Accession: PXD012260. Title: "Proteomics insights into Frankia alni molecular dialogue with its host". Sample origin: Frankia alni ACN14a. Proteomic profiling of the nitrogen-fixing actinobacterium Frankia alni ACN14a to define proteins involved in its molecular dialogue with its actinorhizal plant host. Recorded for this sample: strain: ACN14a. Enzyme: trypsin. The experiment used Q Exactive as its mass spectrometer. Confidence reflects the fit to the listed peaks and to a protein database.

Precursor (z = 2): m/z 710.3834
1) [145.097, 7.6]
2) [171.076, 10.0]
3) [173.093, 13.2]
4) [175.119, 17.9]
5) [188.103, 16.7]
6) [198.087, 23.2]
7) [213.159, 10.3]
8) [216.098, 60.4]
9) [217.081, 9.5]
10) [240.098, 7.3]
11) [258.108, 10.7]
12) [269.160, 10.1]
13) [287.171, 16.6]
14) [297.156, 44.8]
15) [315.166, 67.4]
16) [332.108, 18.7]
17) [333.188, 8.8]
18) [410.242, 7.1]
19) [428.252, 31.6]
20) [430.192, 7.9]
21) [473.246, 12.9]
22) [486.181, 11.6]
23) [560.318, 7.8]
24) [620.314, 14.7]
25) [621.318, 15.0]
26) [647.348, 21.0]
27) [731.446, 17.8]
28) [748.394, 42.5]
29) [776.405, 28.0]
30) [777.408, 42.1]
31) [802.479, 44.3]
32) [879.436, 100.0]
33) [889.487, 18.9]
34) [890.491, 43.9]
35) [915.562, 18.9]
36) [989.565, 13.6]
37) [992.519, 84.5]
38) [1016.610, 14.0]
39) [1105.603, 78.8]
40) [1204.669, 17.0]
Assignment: NTVLIMTSNLGTR
Estimated confidence: 99%
Modified residues: none | Molecular formula: C59H106N18O20S | Calculated mass: 1418.7551 Da | Protein match: ATP-dependent protease, Hsp 100, part of multi-chaperone system with DnaK, DnaJ, and GrpE (clpB, Q0RB85) | Location: 656-668 | Protein's organism: Frankia alni | Order not shown by the fragments: N1-T2, N9-L10, G11-T12
Peaks accounted for: 175.12 is y1, 188.10 is a2, 198.09 is b2-H2O, 213.16 is internal VL, 216.10 is b2, 287.17 is a3, 297.16 is b3-H2O, 315.17 is b3, 333.19 is y3, 410.24 is b4-H2O, 428.25 is b4, 560.32 is y5, 647.35 is y6, 748.39 is y7, 879.44 is y8, 992.52 is y9, 1105.60 is y10, 1204.67 is y11